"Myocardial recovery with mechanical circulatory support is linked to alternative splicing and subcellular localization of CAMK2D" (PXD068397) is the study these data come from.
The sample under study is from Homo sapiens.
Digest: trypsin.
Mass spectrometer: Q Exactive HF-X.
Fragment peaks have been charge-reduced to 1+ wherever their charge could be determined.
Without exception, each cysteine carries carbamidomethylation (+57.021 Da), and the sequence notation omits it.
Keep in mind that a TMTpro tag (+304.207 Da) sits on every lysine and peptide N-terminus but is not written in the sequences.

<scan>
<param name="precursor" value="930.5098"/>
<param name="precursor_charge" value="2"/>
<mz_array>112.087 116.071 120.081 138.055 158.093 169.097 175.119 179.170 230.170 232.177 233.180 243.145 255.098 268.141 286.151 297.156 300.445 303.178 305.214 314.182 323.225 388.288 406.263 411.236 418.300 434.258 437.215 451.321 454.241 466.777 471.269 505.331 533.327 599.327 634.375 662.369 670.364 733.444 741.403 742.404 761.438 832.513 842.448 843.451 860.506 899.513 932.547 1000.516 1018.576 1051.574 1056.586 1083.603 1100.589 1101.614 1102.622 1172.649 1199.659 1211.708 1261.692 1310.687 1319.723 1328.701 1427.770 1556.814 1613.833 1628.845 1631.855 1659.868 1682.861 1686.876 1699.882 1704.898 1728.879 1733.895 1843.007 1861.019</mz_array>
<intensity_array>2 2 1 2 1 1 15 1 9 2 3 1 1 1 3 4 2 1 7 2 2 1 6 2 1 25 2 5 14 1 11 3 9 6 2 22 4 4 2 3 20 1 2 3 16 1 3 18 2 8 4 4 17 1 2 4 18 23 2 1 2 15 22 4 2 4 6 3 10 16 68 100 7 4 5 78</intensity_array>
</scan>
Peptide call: EVEVVASTAAGAPAQR
Estimated probability: 0.99
Other possibilities: nothing close
Formula: C73[13C]7H135N21[15N]2O27
Theoretical neutral mass: 1859.0073 Da
Error: -1.2 ppm
Intensity explained: 31%
Cleavages seen: 12 of 15
Precursor neutral mass: 1859.005 Da
Stretches of unproven order: A6-S7, G11-A12, P13-A14
Identified fragments: 434.26: b1+ | 662.37: b3+ | 761.44: b4+ | 1000.52: y11+ | 860.51: b5+ | 175.12: y1+ | 454.24: y4-NH3+ | 471.27: y4+ | 533.33: b2+ | 305.21: intact tag | 406.26: a1+ | 599.33: y6+ | 1172.65: b9-H2O+ | 670.36: y7+ | 297.16: internal-PAQ | 733.44: a4+ | 505.33: a2+ | 286.15: y2-NH3+ | 634.38: a3+ | 1261.69: b10+ | 1018.58: b7+ | 741.40: y8+ | 842.45: y9+ | 112.09: imm. R-NH3 | 158.09: y1-NH3+ | 1101.61: b8-H2O+ | 303.18: y2+ | 832.51: a5+